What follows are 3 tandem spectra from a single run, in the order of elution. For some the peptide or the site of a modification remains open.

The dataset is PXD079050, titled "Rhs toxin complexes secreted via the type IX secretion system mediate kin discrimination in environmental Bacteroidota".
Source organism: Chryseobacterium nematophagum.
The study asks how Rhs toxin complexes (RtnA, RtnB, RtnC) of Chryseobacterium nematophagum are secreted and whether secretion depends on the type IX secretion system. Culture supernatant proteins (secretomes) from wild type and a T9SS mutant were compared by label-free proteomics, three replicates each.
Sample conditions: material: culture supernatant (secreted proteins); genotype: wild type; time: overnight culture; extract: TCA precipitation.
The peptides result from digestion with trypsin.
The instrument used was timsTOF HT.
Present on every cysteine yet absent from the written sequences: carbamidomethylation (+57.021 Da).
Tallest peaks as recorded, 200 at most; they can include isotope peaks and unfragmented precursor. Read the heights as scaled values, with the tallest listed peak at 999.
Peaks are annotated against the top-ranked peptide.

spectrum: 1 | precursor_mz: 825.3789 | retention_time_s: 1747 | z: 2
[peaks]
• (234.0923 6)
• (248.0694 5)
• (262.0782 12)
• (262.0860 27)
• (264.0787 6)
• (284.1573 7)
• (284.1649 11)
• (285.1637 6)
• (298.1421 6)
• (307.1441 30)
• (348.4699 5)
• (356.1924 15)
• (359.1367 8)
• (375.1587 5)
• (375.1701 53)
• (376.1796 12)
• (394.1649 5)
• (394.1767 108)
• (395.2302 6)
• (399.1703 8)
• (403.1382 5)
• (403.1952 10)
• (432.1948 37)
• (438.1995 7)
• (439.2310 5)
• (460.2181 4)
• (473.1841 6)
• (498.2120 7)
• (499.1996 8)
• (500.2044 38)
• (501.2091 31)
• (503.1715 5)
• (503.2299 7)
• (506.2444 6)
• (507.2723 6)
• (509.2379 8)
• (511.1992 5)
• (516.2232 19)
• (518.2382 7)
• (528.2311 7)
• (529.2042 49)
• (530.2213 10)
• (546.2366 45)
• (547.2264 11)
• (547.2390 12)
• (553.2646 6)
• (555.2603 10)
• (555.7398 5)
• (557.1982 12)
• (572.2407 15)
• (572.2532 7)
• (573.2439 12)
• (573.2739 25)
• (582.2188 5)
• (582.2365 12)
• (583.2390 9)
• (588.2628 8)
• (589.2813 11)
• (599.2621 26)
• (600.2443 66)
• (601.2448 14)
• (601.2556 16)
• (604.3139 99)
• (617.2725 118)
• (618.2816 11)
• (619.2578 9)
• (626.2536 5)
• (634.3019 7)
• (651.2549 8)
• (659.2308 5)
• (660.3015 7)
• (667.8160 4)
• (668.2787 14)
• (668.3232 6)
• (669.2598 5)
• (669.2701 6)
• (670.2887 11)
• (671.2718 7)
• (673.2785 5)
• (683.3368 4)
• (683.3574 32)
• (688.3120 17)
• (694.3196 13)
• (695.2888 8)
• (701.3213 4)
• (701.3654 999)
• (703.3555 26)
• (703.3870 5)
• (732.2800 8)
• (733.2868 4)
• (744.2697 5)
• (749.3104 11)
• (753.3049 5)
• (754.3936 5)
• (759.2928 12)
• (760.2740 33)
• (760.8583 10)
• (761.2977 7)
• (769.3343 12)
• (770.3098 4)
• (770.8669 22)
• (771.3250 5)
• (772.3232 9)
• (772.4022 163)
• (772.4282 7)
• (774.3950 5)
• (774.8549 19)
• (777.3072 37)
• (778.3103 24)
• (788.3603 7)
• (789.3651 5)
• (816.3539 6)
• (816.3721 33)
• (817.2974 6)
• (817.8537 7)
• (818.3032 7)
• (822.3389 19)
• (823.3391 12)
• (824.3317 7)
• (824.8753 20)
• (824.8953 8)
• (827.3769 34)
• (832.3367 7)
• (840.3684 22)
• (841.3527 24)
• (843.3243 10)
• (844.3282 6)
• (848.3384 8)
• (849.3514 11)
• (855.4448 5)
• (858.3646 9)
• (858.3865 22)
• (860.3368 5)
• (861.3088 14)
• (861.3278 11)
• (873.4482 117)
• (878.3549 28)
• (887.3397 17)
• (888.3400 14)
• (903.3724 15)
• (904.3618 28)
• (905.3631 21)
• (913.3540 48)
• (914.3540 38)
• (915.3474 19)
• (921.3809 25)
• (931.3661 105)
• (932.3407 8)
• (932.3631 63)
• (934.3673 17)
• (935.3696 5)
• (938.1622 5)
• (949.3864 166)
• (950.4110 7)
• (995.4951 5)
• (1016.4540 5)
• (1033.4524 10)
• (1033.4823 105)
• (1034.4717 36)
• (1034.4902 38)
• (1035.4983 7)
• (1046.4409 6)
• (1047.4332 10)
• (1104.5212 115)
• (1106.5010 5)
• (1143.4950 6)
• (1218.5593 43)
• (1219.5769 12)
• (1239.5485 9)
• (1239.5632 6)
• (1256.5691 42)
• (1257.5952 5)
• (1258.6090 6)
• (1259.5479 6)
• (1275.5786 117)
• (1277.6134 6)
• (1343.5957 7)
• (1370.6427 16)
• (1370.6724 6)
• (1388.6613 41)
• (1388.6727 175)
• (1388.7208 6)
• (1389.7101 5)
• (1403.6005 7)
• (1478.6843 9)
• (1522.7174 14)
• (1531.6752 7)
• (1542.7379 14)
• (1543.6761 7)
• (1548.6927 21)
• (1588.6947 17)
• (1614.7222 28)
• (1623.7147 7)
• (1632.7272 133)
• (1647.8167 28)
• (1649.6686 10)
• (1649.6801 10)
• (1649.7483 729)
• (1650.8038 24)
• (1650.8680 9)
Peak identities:
y2 307.1441
y3 394.1767
y5 604.3139
y6 701.3654
y7 772.4022
y8 873.4482
y9 1033.4823
y10 1104.5212
y11 1218.5593
y12 1275.5786
y13 1388.6613
y14 1548.6927
y14^2 774.8549
b2 262.0860
b3 375.1701
b4 432.1948
b5 546.2366
b6 617.2725
b7 777.3072
b8 878.3549
b9 949.3864
b10 1046.4409
b11 1143.4950
b12 1256.5691
b13 1343.5957
y6-H2O 683.3574
y7-H2O 754.3936
y8-H2O 855.4448
y9-NH3 1016.4540
y13-H2O 1370.6427
y14-NH3 1531.6752
b5-H2O 528.2311
b5-NH3 529.2042
b6-H2O 599.2621
b6-NH3 600.2443
b7-H2O 759.2928
b7-NH3 760.2740
b8-H2O 860.3368
b8-NH3 861.3278
b9-H2O 931.3661
b12-NH3 1239.5485
a2 234.0923
a5 518.2382
a6 589.2813
a7 749.3104
parent-H2O^2 816.3721
parent 1649.7483
int SC 248.0694
int LGNA 356.1924
int PPIS 395.2302
int GNAC 403.1382
int PPISC 555.2603
b5+i 547.2390
b6-NH3+i 601.2448
b6+i 618.2816
b7+i 778.3103
b9-H2O+i 932.3631
y9+i 1034.4902
y9+2i 1035.4983
Potential peptides:
1. TCLGNACTAPPISCK [confident, 99%]
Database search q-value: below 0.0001
Residues the ladder does not order: C14-K15

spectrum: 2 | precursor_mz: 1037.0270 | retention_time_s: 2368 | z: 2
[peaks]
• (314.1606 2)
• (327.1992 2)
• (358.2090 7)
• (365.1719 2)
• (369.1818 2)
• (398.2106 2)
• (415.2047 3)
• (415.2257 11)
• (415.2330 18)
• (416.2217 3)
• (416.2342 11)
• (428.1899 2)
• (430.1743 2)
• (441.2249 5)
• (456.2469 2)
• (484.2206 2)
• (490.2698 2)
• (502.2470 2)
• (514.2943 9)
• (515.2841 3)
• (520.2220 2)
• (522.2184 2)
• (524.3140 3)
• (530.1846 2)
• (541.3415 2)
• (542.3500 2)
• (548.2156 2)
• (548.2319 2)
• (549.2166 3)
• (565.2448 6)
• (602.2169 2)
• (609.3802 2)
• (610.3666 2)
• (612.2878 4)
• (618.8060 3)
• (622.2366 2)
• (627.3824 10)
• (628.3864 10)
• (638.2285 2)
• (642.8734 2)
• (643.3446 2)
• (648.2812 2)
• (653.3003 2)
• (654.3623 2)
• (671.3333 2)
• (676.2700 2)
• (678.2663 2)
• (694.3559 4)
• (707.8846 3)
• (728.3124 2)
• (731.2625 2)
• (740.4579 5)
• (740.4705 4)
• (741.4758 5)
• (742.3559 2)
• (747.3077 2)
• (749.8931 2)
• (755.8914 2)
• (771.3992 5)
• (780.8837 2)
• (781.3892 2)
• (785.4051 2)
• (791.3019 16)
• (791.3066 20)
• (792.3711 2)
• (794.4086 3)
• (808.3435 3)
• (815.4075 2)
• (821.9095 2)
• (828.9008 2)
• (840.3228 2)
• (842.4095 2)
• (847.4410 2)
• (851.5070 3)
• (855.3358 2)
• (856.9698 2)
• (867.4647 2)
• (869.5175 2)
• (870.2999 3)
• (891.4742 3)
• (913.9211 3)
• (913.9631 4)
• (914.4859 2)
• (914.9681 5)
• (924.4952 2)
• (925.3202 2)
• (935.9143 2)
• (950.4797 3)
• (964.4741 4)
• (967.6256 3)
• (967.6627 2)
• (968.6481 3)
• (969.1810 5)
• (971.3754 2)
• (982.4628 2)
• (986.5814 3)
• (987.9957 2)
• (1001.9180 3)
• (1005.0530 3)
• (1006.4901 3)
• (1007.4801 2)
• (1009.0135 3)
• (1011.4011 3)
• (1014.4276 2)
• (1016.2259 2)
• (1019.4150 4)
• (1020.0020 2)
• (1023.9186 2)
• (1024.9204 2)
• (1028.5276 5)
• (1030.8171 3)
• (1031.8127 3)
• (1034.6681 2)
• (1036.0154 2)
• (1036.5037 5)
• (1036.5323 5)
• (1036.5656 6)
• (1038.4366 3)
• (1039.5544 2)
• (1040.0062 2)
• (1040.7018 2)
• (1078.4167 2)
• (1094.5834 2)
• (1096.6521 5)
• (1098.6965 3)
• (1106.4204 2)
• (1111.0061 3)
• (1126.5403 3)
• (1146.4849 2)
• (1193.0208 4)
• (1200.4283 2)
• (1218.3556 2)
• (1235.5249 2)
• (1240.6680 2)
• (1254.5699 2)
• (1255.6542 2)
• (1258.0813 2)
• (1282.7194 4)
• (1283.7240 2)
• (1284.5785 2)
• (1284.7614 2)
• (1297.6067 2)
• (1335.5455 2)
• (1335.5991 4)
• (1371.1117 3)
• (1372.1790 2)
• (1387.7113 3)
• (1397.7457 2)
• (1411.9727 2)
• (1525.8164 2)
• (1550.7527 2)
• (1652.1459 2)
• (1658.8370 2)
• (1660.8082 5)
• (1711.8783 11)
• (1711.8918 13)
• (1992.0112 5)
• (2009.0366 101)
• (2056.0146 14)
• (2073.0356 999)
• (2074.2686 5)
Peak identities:
y3 358.2090
y4 415.2330
y5 514.2943
y6 627.3824
y7 740.4705
y9 967.6256
y10 1096.6521
y12 1282.7194
y13 1397.7457
y14 1525.8164
y15 1711.8918
y16^2 913.9631
b4 548.2156
b5 676.2700
b6 791.3019
b9 1106.4204
b14 1658.8370
y4-NH3 398.2106
y6-NH3 610.3666
y15-H2O^2 847.4410
b4-CH4SO 484.2206
a4 520.2220
a5 648.2812
a9 1078.4167
parent 2073.0356
y12+i 1283.7240
Potential peptides:
1. M[Oxidation]VDWQDGEEKVIIVGPNK [possible, 60%]

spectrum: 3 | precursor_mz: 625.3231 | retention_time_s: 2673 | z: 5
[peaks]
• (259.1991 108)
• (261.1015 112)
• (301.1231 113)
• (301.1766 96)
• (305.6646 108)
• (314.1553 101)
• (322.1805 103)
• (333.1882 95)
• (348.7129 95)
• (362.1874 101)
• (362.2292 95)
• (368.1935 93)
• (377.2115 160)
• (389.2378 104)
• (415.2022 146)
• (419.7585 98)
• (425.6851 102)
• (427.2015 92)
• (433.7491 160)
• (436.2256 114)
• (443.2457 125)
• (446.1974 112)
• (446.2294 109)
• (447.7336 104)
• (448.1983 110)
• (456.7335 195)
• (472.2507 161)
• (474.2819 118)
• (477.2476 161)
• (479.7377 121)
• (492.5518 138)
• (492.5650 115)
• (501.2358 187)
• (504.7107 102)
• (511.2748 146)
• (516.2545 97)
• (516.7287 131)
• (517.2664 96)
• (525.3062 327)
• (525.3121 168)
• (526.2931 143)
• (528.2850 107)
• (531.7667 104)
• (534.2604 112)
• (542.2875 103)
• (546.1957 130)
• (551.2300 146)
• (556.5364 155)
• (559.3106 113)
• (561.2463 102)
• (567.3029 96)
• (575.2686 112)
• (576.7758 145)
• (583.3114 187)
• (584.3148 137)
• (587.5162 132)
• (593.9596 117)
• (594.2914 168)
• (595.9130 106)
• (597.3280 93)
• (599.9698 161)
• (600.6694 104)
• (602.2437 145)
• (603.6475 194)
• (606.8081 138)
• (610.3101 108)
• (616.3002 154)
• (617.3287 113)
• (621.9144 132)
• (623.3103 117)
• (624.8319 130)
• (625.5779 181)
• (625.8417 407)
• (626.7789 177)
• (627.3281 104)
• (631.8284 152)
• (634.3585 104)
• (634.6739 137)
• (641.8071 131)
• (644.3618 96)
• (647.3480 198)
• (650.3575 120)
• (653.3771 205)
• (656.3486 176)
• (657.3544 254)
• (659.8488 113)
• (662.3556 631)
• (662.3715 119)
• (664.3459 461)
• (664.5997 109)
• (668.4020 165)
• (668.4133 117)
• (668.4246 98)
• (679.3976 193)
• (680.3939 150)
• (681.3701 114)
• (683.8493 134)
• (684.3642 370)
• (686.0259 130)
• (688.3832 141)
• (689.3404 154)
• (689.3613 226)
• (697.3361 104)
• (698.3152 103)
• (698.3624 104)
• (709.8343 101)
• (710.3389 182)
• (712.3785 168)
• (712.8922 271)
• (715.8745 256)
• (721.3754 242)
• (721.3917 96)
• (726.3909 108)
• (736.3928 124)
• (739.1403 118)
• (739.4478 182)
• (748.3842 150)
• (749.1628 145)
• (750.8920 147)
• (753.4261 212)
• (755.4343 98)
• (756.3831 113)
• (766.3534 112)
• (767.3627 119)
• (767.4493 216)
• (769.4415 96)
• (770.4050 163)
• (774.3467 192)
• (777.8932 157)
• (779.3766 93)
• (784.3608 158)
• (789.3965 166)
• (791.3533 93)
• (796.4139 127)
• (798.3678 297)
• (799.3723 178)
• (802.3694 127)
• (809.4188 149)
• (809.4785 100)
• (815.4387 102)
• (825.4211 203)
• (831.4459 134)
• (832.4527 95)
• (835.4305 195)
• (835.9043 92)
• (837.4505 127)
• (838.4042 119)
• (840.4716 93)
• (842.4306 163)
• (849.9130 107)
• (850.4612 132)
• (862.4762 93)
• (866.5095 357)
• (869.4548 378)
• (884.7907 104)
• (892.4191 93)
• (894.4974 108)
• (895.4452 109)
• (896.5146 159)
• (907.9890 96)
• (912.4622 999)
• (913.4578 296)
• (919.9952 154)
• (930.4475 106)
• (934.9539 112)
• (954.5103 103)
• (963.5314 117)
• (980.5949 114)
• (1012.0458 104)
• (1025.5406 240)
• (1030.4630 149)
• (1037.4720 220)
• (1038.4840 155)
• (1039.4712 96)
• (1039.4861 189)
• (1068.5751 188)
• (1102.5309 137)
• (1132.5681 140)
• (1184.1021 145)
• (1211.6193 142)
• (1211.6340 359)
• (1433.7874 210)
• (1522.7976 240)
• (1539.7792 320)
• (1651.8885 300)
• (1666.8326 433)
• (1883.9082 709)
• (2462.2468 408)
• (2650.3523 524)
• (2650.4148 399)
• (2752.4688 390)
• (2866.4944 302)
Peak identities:
y4 525.3062
y5 662.3556
y6 825.4211
y7 912.4622
y7^2 456.7335
y8 1025.5406
y9 1211.6193
y12^2 777.8932
y14^3 599.9698
y20^3 789.3965
b10 1068.5751
b16^2 842.4306
y5-H2O 644.3618
y7-NH3 895.4452
y7-H2O^2 447.7336
b16-NH3 1666.8326
parent-NH3^5 621.9144
y7+i 913.4578
Potential peptides:
1. DGSLVERPTIGLSDKDIDWLSYHYSKK [probable, 90%]
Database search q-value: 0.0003
Residues the ladder does not order: D1-R7, P8-I10, G11-S13, D14-K15, I17-D18, Y24-K27